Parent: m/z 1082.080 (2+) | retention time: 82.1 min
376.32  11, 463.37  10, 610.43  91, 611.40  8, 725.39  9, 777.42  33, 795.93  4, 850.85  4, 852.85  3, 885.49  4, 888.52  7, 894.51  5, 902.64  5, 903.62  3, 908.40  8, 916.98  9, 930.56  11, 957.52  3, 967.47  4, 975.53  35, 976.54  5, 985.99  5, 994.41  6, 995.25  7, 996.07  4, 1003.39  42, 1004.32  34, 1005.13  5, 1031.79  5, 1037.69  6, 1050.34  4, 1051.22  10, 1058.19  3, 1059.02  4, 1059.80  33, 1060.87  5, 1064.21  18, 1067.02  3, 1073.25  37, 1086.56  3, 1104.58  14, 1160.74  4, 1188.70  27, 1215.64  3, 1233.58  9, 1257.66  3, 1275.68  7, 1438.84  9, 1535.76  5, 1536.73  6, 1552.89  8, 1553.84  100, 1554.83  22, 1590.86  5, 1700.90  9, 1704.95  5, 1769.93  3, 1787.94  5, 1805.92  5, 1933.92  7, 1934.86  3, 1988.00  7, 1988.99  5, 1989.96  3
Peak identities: 376.32 y1; 463.37 y2; 610.43 y3; 611.40 y3 13C; 725.39 y4; 777.42 b9 2+; 795.93 y9 2+; 888.52 y5; 894.51 b11 2+; 902.64 a4; 916.98 y11 2+; 930.56 b4; 957.52 y6-H2O; 975.53 y6; 976.54 y6 13C; 1031.79 a5; 1059.80 b5; 1060.87 b5 13C; 1073.25 parent-H2O 2+; 1086.56 y7-H2O; 1104.58 y7; 1160.74 a6; 1188.70 b6; 1215.64 y8-H2O; 1233.58 y8; 1257.66 b7-H2O; 1275.68 b7; 1438.84 b8; 1535.76 b9-H2O; 1536.73 b9-NH3; 1553.84 b9; 1554.83 b9 13C; 1590.86 y9; 1700.90 b10; 1704.95 y10; 1769.93 b11-H2O; 1787.94 b11
Putative IDs:
* (tmt)-TQNK(tmt)EESYDFSK(tmt) (0.99)
Modified residues: a TMT 6/10/11-plex tag on the N-terminus, a TMT 6/10/11-plex tag on K4 and a TMT 6/10/11-plex tag on K12
Molecular formula: C87[13C]12H154N19[15N]3O31
Matched intensity: 72%
Bonds covered: 11 of 11
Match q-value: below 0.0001
Source protein: Tight junction protein 2 (TJP2, Q9UDY2)
Taxon: Homo sapiens
Measured neutral mass: 2162.145 Da
Stretches of unproven order: none

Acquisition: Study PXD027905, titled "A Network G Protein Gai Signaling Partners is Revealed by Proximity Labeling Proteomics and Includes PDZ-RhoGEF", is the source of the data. Origin (species): Homo sapiens. Peptides were produced with trypsin as the protease. The peptide ions were fragmented by CID; the mass spectrometer was Orbitrap Fusion. Fragment masses are of low resolution, good to about 0.5 m/z.